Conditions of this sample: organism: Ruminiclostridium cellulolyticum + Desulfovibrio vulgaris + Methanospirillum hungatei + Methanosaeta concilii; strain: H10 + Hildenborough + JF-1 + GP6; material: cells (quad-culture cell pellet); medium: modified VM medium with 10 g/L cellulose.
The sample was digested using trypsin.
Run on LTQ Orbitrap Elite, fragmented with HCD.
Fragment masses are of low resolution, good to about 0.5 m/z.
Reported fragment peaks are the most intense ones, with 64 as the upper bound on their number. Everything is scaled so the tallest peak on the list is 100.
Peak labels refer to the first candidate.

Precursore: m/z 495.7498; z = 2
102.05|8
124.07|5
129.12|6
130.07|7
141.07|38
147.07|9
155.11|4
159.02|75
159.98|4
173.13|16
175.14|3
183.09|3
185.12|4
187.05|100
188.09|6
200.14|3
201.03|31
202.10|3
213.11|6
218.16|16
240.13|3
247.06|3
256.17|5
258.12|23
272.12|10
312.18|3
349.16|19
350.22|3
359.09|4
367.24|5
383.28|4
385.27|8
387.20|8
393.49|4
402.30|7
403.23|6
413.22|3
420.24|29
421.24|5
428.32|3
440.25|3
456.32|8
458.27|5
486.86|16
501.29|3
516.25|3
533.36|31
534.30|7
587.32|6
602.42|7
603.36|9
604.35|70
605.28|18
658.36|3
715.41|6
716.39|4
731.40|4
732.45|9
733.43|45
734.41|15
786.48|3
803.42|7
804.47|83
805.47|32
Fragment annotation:
mz,ion
147.07,y1 +K
218.16,y2 +A
349.16,y3 +M
420.24,y4 +A
533.36,y5 +L
604.35,y6 +A
733.43,y7 +E
367.24,y7++
804.47,y8 +A
187.05,b2 +GE
258.12,b3 +A
387.20,b4 +E
458.27,b5 +A
129.12,y1-H2O
130.07,y1-NH3
200.14,y2-H2O
402.30,y4-H2O
516.25,y5-NH3
587.32,y6-NH3
715.41,y7-H2O
786.48,y8-H2O
240.13,b3-H2O
440.25,b5-H2O
159.02,a2
359.09,a4
486.86,parent-H2O++
350.22,y3 isotope
421.24,y4 isotope
534.30,y5 isotope
605.28,y6 isotope
734.41,y7 isotope
805.47,y8 isotope
ID: GEAEALAMAK
Certainty: 99%
Mods: none; Chemical formula: C41H71N11O15S; Theoretical neutral mass: 989.4852 Da; Error: -0.1 ppm; Matched intensity: 74%; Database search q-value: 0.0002; Protein's organism: Ruminiclostridium cellulolyticum; Neutral mass: 989.485 Da